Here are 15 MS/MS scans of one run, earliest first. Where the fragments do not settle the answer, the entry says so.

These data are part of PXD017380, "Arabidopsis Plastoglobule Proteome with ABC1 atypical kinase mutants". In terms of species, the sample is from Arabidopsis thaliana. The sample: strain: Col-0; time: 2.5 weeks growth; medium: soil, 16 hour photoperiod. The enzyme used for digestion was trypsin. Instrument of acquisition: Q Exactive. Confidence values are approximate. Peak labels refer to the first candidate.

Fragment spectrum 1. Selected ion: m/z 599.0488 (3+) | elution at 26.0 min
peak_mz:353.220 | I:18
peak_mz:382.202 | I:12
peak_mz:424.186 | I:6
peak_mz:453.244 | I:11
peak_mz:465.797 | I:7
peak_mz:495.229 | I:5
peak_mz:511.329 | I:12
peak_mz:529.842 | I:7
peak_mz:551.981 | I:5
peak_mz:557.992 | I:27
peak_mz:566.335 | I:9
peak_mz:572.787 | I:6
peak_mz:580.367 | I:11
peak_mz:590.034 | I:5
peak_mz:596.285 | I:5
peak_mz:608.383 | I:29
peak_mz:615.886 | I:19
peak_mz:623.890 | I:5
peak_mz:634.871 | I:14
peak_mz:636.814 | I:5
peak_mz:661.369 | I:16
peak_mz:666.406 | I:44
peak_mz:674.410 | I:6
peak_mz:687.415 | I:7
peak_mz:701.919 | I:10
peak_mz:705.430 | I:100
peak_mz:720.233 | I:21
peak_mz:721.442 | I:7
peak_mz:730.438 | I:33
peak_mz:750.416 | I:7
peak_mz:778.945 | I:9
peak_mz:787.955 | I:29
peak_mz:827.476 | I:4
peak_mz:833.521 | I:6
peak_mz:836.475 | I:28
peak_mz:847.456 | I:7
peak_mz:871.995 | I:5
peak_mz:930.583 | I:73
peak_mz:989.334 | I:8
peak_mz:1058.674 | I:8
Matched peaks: no assignments
Matches: no peptide assigned
Precursor neutral mass: 1794.125 Da

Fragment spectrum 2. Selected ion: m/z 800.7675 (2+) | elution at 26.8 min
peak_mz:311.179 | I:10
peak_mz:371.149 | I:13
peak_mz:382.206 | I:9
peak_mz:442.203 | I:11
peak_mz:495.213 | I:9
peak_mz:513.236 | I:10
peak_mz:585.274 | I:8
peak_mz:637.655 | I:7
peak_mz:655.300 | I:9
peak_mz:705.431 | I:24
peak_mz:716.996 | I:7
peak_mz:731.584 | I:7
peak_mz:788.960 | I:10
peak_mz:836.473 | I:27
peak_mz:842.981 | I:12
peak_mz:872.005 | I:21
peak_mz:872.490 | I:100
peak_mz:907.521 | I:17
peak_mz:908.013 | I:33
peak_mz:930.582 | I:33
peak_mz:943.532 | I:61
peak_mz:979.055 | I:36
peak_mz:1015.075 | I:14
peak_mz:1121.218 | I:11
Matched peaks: no assignments
Matches: unidentified
Precursor neutral mass: 1599.520 Da

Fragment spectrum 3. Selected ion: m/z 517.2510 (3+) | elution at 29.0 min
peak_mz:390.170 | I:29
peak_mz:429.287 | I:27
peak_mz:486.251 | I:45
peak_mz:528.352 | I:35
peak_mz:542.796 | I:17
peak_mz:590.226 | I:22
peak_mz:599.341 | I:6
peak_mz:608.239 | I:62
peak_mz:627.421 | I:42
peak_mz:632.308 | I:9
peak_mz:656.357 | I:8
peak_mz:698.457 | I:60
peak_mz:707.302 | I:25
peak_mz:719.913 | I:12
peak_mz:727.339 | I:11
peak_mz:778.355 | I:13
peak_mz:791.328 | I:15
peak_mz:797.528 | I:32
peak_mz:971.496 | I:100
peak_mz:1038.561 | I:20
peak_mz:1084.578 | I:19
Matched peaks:
ion	m/z
y8++	486.251
y8	971.496
Matches:
1. SNTFEAEHSLWTK 25%
Precursor neutral mass: 1548.731 Da

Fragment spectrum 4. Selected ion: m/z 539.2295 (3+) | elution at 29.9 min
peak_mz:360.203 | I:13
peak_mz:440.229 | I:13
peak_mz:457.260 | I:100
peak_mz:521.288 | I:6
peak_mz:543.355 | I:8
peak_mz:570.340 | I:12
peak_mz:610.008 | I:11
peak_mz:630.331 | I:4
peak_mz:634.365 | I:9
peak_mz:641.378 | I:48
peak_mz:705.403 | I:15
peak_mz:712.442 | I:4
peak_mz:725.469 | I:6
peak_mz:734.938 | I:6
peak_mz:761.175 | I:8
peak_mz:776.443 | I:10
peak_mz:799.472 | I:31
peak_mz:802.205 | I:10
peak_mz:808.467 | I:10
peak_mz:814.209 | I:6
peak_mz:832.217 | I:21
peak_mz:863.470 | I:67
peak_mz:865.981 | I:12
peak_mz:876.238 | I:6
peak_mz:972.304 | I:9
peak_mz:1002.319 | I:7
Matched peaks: no assignments
Matches: no peptide assigned
Precursor neutral mass: 1614.667 Da

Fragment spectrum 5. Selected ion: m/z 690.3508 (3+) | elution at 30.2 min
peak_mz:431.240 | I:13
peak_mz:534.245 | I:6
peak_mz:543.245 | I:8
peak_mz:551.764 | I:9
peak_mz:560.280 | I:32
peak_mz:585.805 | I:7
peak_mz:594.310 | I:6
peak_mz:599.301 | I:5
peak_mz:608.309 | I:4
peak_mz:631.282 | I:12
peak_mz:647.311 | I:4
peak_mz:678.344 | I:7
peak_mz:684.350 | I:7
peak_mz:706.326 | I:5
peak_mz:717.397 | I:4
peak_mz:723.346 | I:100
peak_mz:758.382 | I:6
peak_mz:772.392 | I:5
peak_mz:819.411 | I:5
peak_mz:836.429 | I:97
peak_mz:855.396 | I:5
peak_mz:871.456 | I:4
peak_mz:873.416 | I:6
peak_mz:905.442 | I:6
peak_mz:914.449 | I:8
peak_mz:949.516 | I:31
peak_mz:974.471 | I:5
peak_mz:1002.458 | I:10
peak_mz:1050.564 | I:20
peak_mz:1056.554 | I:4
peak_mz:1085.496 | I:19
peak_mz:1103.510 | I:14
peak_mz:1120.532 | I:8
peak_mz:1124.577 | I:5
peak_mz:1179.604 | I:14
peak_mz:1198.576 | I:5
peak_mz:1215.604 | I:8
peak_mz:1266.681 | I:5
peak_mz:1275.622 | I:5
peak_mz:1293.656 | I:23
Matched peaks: no assignments
Matches: no peptide assigned
Precursor neutral mass: 2068.031 Da

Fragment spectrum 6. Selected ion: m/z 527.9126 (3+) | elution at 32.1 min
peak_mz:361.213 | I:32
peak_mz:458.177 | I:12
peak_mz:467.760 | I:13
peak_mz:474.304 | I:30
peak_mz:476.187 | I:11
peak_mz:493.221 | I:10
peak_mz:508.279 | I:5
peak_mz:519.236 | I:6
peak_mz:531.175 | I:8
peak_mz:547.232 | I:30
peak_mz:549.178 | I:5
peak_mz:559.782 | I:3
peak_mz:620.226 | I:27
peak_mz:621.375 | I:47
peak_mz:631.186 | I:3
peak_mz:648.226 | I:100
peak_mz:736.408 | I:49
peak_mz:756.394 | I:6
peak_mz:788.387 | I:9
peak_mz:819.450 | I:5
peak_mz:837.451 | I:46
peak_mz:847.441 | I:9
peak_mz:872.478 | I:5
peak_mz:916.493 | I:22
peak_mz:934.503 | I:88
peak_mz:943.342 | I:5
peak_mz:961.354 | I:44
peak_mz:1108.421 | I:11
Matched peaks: no assignments
Matches: none found
Precursor neutral mass: 1580.716 Da

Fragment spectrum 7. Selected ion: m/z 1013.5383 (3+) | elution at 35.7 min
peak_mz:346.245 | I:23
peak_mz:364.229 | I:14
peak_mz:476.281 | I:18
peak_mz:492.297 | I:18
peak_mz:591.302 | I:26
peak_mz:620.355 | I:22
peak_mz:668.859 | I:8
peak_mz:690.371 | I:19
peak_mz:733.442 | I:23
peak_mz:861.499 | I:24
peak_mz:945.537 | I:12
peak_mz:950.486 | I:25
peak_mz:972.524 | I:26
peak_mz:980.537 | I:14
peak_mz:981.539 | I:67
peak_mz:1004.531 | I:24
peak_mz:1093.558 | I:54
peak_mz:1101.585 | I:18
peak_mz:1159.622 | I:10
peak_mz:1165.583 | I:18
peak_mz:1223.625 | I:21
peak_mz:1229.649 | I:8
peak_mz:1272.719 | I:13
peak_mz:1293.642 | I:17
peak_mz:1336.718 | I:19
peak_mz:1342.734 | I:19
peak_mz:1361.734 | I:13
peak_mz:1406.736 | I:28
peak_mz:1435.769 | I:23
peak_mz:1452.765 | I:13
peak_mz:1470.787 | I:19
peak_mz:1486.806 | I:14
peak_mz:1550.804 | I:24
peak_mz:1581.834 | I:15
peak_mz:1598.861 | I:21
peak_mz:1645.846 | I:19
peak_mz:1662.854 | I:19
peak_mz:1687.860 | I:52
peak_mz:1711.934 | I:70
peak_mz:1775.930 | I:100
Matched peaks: no assignments
Matches: no peptide assigned
Precursor neutral mass: 3037.593 Da
Some peaks fit a peptide that may have been co-isolated: HILQQLQTM(ox)NIVDLDTK/2 at m/z 1013.54, with y5 591.302, b5 620.355, y6 690.371, b7 861.499, y10 1165.583, b10 1223.625, y11 1293.642, b12 1435.769, b13 1550.804, y15 1775.930

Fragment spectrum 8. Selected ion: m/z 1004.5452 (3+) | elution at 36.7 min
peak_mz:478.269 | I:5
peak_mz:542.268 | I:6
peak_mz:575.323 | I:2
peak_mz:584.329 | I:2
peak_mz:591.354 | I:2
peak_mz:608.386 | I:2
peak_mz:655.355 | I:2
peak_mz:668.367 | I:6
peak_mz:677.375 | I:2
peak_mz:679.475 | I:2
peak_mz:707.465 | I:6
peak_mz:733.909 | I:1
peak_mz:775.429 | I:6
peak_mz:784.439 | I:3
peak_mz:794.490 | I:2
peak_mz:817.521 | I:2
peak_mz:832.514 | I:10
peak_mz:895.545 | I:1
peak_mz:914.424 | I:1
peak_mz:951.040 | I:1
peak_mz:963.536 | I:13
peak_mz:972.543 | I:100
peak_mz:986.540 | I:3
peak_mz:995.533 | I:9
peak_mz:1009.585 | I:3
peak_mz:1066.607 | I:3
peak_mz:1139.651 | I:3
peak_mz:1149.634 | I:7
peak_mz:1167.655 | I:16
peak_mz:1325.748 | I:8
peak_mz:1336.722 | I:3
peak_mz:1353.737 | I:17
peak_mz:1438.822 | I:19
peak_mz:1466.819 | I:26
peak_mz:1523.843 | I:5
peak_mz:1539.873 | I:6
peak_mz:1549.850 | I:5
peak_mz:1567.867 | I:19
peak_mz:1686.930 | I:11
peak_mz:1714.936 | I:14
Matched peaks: no assignments
Matches: no peptide assigned
Precursor neutral mass: 3010.614 Da
Some peaks fit a peptide that may have been co-isolated: RPAVALVSTNGTWITFM(ox)K/2 at m/z 1004.55, with y4 542.268, b6 608.386, b8 794.490, b10 1009.585, b11 1066.607, b12 1167.655, b14 1466.819, b15 1567.867, b16 1714.936

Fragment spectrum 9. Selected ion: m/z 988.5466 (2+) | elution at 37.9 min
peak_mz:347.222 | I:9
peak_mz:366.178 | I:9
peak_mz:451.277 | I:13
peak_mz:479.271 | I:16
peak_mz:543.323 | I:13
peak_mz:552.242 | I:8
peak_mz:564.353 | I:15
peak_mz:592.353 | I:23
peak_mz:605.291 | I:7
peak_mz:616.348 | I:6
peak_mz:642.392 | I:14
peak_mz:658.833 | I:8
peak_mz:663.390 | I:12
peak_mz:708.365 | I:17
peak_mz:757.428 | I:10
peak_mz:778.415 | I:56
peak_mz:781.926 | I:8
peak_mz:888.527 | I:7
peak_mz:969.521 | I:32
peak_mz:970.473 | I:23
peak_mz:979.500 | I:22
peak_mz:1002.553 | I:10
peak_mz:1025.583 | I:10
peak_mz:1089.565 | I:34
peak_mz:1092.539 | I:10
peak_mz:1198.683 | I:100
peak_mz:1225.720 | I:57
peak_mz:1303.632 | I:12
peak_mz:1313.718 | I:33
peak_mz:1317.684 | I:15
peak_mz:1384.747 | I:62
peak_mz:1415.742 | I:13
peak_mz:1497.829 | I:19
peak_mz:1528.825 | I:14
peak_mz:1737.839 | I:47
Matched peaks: no assignments
Matches: no peptide assigned
Precursor neutral mass: 1975.079 Da

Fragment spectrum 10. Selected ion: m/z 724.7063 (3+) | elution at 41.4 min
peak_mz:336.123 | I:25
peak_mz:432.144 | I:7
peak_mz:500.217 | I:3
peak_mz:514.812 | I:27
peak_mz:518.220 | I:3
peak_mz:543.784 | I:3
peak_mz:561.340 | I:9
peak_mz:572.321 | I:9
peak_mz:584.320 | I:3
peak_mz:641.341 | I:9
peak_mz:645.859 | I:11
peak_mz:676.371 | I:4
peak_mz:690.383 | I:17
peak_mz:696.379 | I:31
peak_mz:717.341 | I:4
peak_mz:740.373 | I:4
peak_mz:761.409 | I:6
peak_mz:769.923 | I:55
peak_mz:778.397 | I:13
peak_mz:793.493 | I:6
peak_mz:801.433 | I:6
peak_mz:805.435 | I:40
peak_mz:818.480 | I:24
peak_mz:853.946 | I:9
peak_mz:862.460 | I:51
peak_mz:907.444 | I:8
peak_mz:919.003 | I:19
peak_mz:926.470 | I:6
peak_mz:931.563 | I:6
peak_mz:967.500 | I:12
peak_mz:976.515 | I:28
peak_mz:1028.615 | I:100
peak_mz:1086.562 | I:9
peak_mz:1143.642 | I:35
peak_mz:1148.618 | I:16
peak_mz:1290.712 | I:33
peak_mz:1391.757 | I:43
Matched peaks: no assignments
Matches: no confident match
Precursor neutral mass: 2171.097 Da

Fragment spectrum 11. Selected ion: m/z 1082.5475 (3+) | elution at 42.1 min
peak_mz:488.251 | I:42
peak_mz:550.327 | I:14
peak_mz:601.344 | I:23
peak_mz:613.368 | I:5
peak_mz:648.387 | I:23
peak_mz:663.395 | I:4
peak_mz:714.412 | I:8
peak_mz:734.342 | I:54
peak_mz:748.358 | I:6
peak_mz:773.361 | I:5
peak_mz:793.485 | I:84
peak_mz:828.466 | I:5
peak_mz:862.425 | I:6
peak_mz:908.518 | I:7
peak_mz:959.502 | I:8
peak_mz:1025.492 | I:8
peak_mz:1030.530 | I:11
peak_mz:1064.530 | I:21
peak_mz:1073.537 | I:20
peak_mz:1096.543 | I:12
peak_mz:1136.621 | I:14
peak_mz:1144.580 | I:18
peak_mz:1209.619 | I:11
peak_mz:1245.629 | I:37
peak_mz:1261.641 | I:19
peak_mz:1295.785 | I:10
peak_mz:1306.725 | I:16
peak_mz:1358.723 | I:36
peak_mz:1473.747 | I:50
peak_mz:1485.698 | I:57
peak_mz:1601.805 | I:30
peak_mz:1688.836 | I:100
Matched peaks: no assignments
Matches: none found
Precursor neutral mass: 3244.621 Da
Some peaks fit a peptide that may have been co-isolated: QAYLSQDLTNAMNILPESR/2 at m/z 1082.55, with y6 714.412, y8 959.502, y9 1030.530, y10 1144.580, y11 1245.629, y14 1601.805, y15 1688.836

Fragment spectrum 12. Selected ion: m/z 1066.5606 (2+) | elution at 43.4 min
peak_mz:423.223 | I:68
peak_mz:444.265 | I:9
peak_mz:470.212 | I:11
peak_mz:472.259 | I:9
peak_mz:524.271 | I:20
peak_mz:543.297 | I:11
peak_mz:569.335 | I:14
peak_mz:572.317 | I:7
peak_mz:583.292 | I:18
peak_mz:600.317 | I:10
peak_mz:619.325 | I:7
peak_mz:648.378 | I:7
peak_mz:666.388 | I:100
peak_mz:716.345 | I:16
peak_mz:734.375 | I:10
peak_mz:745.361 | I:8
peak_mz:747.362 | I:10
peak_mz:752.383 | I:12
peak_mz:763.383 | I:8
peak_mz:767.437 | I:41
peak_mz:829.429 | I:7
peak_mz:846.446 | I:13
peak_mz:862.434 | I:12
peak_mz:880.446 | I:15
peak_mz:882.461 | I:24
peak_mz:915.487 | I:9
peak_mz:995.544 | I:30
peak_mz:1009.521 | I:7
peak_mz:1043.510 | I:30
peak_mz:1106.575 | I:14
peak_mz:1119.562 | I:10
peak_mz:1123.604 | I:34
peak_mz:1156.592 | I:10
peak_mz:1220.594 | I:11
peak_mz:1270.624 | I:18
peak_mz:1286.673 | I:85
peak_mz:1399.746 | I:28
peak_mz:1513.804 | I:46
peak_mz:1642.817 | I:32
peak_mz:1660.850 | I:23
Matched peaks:
ion	m/z
a5	444.265
b5	472.259
int(PAFNL)	543.297
y5	569.335
b6	619.325
y6-H2O	648.378
y6	666.388
b7-NH3	716.345
y7	767.437
b8-NH3	829.429
b8	846.446
y8	882.461
y9	995.544
b9	1009.521
y10-NH3	1106.575
b10-H2O	1119.562
y10	1123.604
y11	1286.673
y12	1399.746
y13	1513.804
b15-H2O	1642.817
b15	1660.850
Matches:
1. FVGPAFNLYQLDTPPLDPK 99%
Chemical formula: C102H150N22O28; Calculated monoisotopic mass: 2131.0990 Da; Precursor neutral mass: 2131.107 Da

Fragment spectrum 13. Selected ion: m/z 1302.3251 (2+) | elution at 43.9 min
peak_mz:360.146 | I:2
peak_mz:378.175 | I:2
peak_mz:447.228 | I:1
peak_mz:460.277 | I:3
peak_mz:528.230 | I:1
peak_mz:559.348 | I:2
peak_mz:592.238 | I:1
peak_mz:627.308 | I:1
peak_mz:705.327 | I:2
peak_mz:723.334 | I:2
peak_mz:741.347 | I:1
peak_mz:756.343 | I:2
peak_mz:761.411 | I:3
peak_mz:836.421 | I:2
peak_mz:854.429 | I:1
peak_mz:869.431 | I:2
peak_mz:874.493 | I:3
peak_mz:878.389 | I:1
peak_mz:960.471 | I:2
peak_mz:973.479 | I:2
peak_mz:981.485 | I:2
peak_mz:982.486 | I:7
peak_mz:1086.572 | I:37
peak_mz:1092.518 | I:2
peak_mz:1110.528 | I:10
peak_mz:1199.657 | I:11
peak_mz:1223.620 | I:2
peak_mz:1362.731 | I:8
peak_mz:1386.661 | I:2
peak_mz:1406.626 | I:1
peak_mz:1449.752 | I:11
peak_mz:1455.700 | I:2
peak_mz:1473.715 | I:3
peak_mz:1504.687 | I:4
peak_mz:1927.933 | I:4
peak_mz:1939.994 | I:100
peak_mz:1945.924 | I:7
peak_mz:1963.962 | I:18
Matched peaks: no assignments
Matches: not identified
Precursor neutral mass: 2602.636 Da

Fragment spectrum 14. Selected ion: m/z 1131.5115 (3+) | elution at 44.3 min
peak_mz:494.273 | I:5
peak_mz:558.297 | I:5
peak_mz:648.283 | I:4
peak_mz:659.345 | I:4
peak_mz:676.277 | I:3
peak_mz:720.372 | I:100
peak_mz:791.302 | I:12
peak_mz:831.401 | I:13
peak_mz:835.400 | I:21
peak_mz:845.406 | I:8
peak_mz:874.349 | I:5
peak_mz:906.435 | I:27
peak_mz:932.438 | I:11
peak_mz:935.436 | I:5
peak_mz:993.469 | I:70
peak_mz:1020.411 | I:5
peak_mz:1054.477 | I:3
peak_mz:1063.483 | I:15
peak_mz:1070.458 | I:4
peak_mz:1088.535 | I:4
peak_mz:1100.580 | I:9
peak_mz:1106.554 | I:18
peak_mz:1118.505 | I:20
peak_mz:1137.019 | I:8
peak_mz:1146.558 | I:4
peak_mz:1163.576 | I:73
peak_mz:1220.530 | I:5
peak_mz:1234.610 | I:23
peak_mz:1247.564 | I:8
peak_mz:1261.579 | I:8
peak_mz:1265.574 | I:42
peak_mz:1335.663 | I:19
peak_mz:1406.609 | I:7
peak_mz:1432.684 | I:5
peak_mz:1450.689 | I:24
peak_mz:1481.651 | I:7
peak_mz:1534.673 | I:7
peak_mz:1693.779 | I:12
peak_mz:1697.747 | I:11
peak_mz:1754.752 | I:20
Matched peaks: no assignments
Matches: none found
Precursor neutral mass: 3391.513 Da

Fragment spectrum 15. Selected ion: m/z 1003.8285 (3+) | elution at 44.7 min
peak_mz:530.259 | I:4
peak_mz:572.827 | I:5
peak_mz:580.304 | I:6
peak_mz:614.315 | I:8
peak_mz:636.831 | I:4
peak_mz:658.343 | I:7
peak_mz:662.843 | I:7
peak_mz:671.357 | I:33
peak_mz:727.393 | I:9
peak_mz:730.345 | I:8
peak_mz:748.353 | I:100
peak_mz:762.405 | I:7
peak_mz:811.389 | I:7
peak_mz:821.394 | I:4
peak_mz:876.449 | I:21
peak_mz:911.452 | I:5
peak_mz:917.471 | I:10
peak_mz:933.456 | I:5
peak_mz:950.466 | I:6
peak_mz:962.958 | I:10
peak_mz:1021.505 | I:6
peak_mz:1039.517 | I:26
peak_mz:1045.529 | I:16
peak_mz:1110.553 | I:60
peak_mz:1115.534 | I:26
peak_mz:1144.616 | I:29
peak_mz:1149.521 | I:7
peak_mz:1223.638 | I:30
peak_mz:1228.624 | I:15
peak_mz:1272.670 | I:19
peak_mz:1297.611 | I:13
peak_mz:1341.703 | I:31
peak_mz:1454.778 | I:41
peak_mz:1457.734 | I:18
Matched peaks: no assignments
Matches: unidentified
Precursor neutral mass: 3008.464 Da